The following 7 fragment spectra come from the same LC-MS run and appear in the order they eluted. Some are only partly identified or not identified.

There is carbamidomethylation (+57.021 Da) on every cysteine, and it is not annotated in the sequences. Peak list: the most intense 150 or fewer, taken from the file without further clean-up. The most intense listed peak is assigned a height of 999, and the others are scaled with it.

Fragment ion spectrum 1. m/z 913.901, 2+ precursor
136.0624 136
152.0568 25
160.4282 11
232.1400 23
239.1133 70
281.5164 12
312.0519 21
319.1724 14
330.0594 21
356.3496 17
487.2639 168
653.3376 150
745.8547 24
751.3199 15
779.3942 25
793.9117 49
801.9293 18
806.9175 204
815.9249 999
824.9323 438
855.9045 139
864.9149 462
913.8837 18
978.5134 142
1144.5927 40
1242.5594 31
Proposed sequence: THTTALAGRS[+79.9663]PS[+79.9663]PASGR, 80%; or THT[+79.9663]TALAGRSPS[+79.9663]PASGR, 5%; or none of these, 15%
Peak identities (first sequence): 864.91 is p-98(2+); 487.26 is y5; 653.34 is y7-98; 978.51 is b10-98; 239.11 is b2; 1242.56 is b12-98; 745.85 is y15-98(2+); 232.14 is y2; 751.32 is y7; 319.17 is y3

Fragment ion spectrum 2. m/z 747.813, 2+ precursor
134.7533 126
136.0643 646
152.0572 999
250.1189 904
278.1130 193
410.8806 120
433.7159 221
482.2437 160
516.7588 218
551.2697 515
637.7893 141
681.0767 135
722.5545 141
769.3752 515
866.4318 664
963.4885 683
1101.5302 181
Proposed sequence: NYSS[+79.9663]PPPCHLSR, 85%; or none of these, 15%
Backbone bonds with an ion: 4 of 11
Peak identities: 250.12 is a2; 963.49 is y8; 866.43 is y7; 769.38 is y6; 433.72 is y7(2+); 516.76 is y9-98(2+); 278.11 is b2; 482.24 is y8(2+)

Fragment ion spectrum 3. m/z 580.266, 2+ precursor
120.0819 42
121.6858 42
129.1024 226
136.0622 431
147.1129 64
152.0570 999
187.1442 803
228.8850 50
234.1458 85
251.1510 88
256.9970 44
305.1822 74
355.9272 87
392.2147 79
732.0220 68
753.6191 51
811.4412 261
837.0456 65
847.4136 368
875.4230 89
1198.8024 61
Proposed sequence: TIS[+79.9663]DGTISASK, 85%; or TISDGT[+79.9663]ISASK, 10%
Backbone bonds with an ion: 4 of 10
Peak identities (first sequence): 187.14 is a2; 847.41 is y9-98; 129.10 is y1-18; 234.15 is y2; 392.21 is y4; 305.18 is y3; 147.11 is y1

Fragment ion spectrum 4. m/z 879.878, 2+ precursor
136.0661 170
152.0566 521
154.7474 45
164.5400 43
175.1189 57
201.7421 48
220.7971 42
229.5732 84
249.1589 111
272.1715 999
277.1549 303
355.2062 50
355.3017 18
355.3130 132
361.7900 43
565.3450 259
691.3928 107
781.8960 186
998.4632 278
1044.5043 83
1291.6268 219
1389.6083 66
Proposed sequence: IYLESEHGS[+79.9663]PLT[+79.9663]PR, 75%; or IYLES[+79.9663]EHGSPLT[+79.9663]PR, 15%
Peak identities (first sequence): 272.17 is y2; 277.15 is b2; 998.46 is b9-98; 565.35 is y5-98; 249.16 is a2; 1389.61 is b12-98; 175.12 is y1; 355.21 is y3-98

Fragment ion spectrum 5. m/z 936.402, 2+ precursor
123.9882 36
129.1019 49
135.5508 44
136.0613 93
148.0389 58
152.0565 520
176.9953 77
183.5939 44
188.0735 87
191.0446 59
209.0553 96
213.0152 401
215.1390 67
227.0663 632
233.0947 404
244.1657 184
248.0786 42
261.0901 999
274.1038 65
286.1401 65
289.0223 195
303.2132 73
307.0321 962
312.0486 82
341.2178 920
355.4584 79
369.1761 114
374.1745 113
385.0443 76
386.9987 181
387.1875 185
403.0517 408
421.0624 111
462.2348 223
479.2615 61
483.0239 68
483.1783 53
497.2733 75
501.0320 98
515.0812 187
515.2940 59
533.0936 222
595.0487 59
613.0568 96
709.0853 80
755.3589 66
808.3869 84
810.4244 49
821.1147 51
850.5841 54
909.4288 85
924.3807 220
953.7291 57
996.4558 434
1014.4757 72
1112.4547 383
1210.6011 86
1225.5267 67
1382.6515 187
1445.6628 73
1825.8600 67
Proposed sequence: MEIGDTLSTAEESS[+79.9663]PPK, 75%; or MEIGDTLSTAEES[+79.9663]SPPK, 20%
Peak identities (first sequence): 261.09 is b2; 341.22 is y3; 233.09 is a2; 1112.45 is y10; 924.38 is y8; 387.19 is internal-IGDT; 244.17 is y2; 374.17 is b3; 497.27 is y5-98; 1014.48 is y10-98; 1225.53 is y11; 755.36 is y7-98; 286.14 is internal-IGD; 274.10 is internal-GDT; 129.10 is y1-18

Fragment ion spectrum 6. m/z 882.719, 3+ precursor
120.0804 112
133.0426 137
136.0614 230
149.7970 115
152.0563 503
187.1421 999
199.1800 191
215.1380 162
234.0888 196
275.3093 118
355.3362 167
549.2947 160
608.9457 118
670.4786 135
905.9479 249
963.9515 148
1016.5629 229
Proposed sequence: TICTFDSSGFESMS[+79.9663]PIKETVSSR, 40%; or TICTFDSSGFES[+79.9663]MSPIKETVSSR, 10%; or TICTFDSS[+79.9663]GFESMSPIKETVSSR, 5%; or TICTFDS[+79.9663]SGFESMSPIKETVSSR, 5%; or none of these, 40%
Peak identities (first sequence): 187.14 is a2; 905.95 is y17-98(2+); 1016.56 is y9; 215.14 is b2; 549.29 is y5; 133.04 is imm C(cam); 120.08 is imm F

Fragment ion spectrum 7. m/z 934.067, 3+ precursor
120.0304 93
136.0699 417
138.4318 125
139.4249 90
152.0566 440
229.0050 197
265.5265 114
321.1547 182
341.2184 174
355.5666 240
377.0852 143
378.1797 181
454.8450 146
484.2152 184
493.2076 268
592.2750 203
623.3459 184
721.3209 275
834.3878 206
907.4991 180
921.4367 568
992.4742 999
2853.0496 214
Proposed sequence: AGGYYLEEDTLSEGS[+79.9663]GVASLEVDCAK, 30%; or AGGYYLEEDTLS[+79.9663]EGSGVASLEVDCAK, 25%; or AGGYYLEEDT[+79.9663]LSEGSGVASLEVDCAK, 15%; or AGGY[+79.9663]YLEEDTLSEGSGVASLEVDCAK, 10%; or none of these, 20%
Peak identities (first sequence): 992.47 is y9; 921.44 is y8; 721.32 is y6; 493.21 is y4; 592.28 is y5; 378.18 is y3

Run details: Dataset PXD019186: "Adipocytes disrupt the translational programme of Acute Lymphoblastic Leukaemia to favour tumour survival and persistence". This one is from Homo sapiens. The study asks how bone marrow adipocytes change the signalling of acute lymphoblastic leukaemia cells. Nalm-6 cells were co-cultured with 3T3-L1 adipocytes or pre-adipocytes for 24 or 72 h, then profiled by label-free phosphoproteomics. There were two biological replicates per condition, each injected twice. Recorded for this sample: strain: Nalm-6; material: leukaemia cells isolated from co-culture; health: acute lymphoblastic leukaemia; medium: RPMI 1640 with 10% FBS; extract: phosphopeptides (TiO2 enrichment). Proteins were proteolysed with trypsin. Instrument: Q Exactive.